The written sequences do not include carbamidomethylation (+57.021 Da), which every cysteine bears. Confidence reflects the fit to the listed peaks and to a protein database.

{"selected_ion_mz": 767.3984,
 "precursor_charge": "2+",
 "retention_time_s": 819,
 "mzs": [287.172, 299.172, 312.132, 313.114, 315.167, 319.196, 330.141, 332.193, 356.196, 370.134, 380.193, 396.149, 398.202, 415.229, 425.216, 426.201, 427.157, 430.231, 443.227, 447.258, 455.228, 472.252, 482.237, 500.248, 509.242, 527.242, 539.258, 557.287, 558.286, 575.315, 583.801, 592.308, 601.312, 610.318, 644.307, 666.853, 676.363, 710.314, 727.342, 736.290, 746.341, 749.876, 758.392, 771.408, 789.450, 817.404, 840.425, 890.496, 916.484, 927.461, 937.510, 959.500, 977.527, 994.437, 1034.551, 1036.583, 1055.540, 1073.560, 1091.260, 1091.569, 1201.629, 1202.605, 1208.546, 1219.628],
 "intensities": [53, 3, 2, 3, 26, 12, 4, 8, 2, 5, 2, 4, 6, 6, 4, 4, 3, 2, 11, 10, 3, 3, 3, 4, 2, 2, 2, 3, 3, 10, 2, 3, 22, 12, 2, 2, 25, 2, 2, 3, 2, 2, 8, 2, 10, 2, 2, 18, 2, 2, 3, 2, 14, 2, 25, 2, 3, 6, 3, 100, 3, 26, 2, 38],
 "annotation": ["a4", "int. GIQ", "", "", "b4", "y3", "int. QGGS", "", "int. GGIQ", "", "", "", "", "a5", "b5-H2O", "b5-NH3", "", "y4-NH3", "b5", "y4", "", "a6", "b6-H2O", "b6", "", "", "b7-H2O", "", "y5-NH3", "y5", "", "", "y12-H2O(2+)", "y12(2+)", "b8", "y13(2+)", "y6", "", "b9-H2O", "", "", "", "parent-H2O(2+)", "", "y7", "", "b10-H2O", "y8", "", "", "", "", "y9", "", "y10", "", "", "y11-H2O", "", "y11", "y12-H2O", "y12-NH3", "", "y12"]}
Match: SGGIQGGSTLTQQTAK, probability 99%
PTMs: none
Elemental formula: C62H108N20O25
Mass error: +1.8 ppm
Matched intensity: 85%
Bond coverage: 11 of 15
Source protein: Penicillin-binding protein 1A (MXAN_5911, Q1CZX5)
Position in protein: 128-143
Measured neutral mass: 1532.782 Da

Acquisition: The analysed material came from Myxococcus xanthus DK 1622. Sample conditions: strain: DK1622 background; material: cells. Digestion: trypsin. Fragment spectra were generated by HCD and measured on Orbitrap Exploris 480.